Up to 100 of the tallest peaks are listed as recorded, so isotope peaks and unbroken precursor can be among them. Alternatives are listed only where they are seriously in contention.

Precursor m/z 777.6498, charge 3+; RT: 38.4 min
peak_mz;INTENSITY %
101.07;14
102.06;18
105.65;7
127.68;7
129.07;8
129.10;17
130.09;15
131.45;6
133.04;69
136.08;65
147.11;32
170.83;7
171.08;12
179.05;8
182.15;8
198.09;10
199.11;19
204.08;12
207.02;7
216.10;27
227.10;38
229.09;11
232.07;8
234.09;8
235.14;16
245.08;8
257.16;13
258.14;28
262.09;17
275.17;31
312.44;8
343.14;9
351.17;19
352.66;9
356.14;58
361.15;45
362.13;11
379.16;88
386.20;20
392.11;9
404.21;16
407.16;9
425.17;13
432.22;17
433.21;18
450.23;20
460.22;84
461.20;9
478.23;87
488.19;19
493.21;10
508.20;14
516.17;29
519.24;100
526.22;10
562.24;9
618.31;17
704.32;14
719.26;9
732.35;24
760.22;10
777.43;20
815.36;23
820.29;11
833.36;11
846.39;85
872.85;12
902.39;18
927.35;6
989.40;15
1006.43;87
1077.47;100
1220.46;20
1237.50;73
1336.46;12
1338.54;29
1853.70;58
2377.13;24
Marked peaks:
ion	m/z
y1+ +K	147.11
y2+ +Q	275.17
y3+ +E	404.21
y4+ +D	519.24
y5+ +V	618.31
y6+ +N	732.35
y7+ +N	846.39
y8+ +C(cam)	1006.43
y9+ +A	1077.47
y10+ +C(cam)	1237.50
y11+ +T	1338.54
y15+	1853.70
y15++	927.35
b2+ +QS	216.10
b3+ +Y	379.16
b4+ +V	478.23
b6+ +PE	704.32
b7+ +E	833.36
y1-H2O+	129.10
y1-NH3+	130.09
y2-H2O+	257.16
y2-NH3+	258.14
y3-H2O+	386.20
y8-NH3+	989.40
y10-NH3+	1220.46
b2-H2O+	198.09
b3-H2O+	361.15
b3-NH3+	362.13
b4-H2O+	460.22
b4-NH3+	461.20
b7-H2O+	815.36
a1+	101.07
a3+	351.17
a4+	450.23
int. PE-CO	199.11
int. C(cam)A-CO	204.08
int. PE	227.10
int. NN	229.09
int. C(cam)A	232.07
int. C(cam)T-CO	234.09
int. DE	245.08
int. C(cam)T	262.09
int. PEE	356.14
int. C(cam)AC(cam)	392.11
int. PEEC(cam)	516.17
Imm-E	102.06
Imm-C(cam)	133.04
Imm-Y	136.08
Leading candidate: QSYVPEEC(cam)TC(cam)AC(cam)NNVDEQK (confidence 99%)
Formula: C92H143N27O38S3; Monoisotopic mass: 2329.9249 Da; Error: +1.1 ppm; Explained intensity: 82%; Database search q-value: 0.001; Protein match: Uncharacterized protein LOC408666 (408666, A0A7M7M3X6); Protein positions: 212-230; Precursor neutral mass: 2329.928 Da; Residues whose order the peaks leave open: Q1-S2, P5-E6

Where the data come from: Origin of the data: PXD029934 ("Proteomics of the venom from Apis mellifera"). The material is from Apis mellifera. Crude venom squeezed from glands and reservoirs into water; reduced, alkylated, trypsin-digested, desalted on C18; nano-LC on Acclaim PepMap C18 (123 min gradient) with Q Exactive HF-X, label-free data-dependent acquisition. Sample details: material: crude venom. Proteins were cut into peptides with trypsin. Instrument | Q Exactive HF-X.